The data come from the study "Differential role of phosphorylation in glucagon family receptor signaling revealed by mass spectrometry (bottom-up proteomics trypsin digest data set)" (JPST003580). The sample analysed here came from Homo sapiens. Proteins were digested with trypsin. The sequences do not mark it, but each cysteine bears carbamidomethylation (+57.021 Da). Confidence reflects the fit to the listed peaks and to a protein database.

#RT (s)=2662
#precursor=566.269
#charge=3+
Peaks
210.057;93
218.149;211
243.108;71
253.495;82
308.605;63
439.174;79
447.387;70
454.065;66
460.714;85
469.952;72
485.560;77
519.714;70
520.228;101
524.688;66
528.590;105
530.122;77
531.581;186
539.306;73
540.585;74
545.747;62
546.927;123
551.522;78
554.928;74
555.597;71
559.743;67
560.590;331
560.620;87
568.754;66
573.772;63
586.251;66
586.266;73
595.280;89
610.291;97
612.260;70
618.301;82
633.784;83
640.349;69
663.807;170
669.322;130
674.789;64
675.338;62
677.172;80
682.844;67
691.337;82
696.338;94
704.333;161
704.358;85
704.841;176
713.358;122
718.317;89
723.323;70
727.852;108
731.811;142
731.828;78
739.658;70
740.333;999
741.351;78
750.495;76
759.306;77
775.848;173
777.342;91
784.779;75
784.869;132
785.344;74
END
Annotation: none made
Leading candidate: no reliable match